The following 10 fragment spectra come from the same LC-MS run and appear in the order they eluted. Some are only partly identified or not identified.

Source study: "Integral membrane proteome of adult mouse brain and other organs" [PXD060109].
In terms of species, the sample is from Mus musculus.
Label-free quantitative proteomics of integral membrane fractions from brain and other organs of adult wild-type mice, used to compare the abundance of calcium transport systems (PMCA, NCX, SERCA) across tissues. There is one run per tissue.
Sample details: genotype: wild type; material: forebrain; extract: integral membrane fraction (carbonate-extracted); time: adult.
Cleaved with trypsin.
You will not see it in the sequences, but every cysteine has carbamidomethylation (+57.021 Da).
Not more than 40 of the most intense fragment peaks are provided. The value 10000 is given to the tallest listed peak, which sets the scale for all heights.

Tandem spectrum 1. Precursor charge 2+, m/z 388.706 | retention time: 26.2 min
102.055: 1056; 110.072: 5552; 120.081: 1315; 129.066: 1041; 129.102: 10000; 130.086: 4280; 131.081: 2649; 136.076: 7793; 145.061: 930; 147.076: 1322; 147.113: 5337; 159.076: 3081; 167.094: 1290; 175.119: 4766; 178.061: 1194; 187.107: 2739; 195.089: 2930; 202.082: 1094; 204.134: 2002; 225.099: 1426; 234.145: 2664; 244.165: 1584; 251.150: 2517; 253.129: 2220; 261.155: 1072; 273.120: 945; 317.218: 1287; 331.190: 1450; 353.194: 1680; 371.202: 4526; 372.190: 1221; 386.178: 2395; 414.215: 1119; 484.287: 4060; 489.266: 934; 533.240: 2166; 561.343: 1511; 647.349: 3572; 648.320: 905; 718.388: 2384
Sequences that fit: none found

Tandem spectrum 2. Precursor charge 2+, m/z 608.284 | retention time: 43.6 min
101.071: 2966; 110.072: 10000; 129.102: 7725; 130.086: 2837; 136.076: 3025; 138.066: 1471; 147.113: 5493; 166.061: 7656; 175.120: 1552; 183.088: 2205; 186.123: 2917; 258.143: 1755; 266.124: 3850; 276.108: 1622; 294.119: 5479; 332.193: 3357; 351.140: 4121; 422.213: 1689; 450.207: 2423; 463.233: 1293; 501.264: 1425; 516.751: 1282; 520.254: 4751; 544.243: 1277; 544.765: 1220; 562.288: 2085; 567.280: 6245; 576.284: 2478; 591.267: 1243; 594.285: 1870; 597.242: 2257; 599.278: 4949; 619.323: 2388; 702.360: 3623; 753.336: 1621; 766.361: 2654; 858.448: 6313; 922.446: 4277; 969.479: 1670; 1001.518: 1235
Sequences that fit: unidentified

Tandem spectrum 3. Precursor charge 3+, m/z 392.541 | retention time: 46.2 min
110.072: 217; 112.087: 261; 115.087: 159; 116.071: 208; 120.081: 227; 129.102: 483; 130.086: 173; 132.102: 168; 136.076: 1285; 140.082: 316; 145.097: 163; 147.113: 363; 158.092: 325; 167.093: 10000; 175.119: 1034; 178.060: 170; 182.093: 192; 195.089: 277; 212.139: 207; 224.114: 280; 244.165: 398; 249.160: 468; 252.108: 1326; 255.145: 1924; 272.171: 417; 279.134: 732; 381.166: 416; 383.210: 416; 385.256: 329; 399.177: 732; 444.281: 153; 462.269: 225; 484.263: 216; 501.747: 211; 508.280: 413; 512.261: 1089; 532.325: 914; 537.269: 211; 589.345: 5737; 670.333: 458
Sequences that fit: unidentified

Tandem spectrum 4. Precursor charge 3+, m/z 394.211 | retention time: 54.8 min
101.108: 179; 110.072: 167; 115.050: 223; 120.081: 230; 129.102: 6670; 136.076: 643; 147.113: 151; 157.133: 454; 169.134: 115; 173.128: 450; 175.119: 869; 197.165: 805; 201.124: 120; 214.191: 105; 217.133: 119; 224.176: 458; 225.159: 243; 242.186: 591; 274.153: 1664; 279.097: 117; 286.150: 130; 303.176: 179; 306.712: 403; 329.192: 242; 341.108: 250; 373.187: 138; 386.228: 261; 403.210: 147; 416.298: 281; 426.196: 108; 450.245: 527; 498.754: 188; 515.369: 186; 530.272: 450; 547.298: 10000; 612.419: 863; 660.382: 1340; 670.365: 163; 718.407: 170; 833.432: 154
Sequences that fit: unidentified

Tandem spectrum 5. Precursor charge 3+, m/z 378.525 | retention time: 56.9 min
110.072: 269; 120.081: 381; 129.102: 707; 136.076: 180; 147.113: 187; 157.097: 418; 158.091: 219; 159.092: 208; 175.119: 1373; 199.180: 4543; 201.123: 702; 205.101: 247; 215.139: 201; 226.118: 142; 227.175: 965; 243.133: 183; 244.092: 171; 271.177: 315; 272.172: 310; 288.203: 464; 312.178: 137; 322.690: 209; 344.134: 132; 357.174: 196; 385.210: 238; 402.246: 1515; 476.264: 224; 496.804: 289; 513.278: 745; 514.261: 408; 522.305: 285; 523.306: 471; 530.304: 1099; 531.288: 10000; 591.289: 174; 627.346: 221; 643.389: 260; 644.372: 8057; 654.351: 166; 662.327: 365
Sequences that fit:
#1 DLDKADGMIR, strong
Modifications: none
Calculated mass: 1132.5547 Da
Stretches of unproven order: D1-K4, G7-M8
Fragment ions: y1 = 175.12, y2 = 288.20, y4 = 476.26, y5 = 591.29, y6 = 662.33, y1-NH3 = 158.09, y2-NH3 = 271.18, a2 = 201.12

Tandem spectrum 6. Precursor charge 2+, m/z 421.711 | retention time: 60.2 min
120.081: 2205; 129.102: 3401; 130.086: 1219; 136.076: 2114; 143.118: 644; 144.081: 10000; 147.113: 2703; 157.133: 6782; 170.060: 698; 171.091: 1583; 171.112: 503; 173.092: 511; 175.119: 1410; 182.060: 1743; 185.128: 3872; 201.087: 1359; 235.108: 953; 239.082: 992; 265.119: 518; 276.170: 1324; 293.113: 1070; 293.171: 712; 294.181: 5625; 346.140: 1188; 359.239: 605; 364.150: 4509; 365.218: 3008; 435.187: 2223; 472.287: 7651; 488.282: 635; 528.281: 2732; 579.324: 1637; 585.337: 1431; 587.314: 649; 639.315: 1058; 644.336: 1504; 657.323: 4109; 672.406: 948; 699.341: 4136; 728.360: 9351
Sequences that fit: not identified

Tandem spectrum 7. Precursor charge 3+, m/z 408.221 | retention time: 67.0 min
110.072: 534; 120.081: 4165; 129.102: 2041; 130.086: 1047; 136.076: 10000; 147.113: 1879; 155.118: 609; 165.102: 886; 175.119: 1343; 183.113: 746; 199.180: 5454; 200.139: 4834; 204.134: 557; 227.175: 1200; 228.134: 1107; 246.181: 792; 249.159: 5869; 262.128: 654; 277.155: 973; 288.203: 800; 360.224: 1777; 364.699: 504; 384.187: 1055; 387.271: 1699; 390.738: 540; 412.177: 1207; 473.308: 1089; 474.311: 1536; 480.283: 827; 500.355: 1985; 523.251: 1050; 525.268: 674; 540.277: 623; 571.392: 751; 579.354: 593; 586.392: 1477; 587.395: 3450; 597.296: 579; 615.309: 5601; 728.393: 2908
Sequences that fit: no reliable match

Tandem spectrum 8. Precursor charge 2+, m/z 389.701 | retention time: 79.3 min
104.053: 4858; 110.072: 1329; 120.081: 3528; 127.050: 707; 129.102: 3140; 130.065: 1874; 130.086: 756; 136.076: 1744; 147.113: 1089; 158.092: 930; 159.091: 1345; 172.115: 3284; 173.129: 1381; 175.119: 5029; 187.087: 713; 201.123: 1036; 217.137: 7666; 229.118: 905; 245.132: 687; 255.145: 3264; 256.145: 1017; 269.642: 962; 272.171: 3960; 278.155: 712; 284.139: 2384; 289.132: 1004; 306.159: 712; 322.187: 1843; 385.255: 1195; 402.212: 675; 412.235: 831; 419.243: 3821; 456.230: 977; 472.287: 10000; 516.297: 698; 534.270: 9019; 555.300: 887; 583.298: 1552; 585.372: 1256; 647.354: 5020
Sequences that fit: no peptide assigned

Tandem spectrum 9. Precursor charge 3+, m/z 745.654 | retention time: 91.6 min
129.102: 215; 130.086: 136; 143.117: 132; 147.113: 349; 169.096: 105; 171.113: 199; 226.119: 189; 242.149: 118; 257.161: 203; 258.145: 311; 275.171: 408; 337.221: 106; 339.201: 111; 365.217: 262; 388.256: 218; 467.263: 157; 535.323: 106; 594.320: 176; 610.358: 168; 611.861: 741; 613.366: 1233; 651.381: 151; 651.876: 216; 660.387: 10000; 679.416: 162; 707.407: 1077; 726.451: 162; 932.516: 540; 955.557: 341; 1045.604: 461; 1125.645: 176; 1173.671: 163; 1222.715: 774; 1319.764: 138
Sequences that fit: no peptide assigned

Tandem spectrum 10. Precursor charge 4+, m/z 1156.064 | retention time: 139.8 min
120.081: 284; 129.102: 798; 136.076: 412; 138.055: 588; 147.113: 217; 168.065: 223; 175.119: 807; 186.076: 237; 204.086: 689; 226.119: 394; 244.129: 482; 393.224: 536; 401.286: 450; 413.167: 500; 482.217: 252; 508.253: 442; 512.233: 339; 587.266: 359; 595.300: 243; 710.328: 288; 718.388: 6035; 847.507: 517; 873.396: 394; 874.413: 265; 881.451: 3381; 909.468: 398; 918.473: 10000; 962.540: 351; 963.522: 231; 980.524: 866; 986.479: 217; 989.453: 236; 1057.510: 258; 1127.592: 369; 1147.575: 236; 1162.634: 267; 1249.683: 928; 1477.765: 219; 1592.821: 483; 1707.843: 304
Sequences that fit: none found